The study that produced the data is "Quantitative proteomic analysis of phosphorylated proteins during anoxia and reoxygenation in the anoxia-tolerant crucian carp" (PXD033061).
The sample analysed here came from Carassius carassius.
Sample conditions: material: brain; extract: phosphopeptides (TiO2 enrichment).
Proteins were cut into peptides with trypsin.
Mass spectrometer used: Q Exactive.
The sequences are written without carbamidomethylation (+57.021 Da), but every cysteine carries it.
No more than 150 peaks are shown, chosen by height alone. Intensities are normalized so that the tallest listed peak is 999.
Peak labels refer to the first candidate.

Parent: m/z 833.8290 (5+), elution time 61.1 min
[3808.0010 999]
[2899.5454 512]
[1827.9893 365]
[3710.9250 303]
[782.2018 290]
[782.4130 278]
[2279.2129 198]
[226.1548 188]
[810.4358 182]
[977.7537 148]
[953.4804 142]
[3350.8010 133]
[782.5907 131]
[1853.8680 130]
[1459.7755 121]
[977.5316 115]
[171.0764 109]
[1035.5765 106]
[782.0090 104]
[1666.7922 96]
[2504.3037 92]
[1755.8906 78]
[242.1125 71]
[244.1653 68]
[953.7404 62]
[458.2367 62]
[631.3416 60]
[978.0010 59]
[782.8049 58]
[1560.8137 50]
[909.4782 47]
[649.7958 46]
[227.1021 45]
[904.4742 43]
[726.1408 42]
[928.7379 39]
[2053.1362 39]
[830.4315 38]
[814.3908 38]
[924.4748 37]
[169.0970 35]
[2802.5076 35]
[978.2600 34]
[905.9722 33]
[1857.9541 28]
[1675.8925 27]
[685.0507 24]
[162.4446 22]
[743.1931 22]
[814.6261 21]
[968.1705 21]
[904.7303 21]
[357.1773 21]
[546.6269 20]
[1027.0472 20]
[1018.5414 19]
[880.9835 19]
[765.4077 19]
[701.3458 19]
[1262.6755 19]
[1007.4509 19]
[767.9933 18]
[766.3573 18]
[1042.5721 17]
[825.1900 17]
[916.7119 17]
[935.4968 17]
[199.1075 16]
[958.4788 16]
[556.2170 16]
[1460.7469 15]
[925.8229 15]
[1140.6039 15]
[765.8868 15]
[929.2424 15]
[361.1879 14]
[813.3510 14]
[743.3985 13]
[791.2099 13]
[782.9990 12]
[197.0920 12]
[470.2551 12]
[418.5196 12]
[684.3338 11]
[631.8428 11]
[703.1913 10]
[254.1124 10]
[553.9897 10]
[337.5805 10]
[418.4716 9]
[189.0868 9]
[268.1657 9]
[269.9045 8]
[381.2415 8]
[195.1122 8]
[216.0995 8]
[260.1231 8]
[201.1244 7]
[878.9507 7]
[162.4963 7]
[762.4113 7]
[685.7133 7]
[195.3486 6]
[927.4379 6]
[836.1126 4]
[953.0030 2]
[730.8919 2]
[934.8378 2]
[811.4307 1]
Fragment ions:
mz,ion
169.0970,internal AP
171.0764,b2-H2O
189.0868,b2
195.1122,internal PP
199.1075,internal TP
201.1244,internal VT
226.1548,y2-H2O
227.1021,internal PE
242.1125,b3-H2O
244.1653,y2
260.1231,b3
268.1657,internal PAV
357.1773,b4
470.2551,y4
556.2170,internal PPPPS(+79.97)
631.3416,y12++
631.8428,y12++ M+1
685.0507,y20+++
782.0090,y37^5
810.4358,y8
830.4315,precursor-NH3^5
905.9722,y18-NH3++
934.8378,y27+++
1018.5414,y10-NH3
1035.5765,y10
1459.7755,y14
1560.8137,y15
1675.8925,y32++
1827.9893,y18
2053.1362,y20
2279.2129,y22
2802.5076,y27
2899.5454,y28
3350.8010,y32
3710.9250,y36-H3PO4
3808.0010,y37-H3PO4
Candidates: {"STAPPPPS(+79.97)PEPKPPVTPEPEPKPAVTPTPEPKPAATPEPK": "75%", "STAPPPPSPEPKPPVT(+79.97)PEPEPKPAVTPTPEPKPAATPEPK": "5%"}
Observed mass: 4164.109 Da